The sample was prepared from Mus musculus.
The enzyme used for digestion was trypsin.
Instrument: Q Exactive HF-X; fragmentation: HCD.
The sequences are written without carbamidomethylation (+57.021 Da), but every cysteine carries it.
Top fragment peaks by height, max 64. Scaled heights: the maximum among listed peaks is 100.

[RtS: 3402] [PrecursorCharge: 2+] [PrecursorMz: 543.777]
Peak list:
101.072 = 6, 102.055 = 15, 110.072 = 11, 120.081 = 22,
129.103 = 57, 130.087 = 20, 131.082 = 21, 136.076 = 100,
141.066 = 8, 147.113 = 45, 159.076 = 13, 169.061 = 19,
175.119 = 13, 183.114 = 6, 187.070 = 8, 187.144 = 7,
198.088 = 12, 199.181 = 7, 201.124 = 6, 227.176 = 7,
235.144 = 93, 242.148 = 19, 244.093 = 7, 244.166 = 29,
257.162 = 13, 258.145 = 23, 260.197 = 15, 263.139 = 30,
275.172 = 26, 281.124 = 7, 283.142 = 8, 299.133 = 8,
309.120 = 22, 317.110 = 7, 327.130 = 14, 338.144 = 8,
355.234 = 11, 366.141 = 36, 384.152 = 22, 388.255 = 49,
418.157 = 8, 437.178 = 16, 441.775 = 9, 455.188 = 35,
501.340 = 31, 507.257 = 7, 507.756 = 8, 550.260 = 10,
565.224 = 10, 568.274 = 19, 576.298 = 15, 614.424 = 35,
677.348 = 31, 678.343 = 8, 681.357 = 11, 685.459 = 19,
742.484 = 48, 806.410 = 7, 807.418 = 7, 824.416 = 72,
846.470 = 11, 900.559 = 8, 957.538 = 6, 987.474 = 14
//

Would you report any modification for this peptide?
No, none.

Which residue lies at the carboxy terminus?
K (lysine).

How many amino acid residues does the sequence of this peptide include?
A total of 9 residues.

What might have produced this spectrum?
VYFTSNDIK
Probability: 99%
Other candidates: nothing close

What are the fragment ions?
136.076  Imm-Y
235.144  a2
824.416  y7
129.103  y1-H2O
147.113  y1
677.348  y6
263.139  b2
120.081  Imm-F
130.087  y1-NH3
576.298  y5
260.197  y2
987.474  y8
418.157  int. TSND
807.418  y7-H2O iso1
806.410  y7-H2O
317.110  int. SND

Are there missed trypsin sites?
Count: 0.

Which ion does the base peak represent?
That peak, m/z 136.076, is Imm-Y: the immonium ion of tyrosine.

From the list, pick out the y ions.
y1, y2, y5, y6, y7 and y8.

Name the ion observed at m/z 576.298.
What appears at m/z 576.298 is y5, namely the last 5 residues (SNDIK), charge 1+.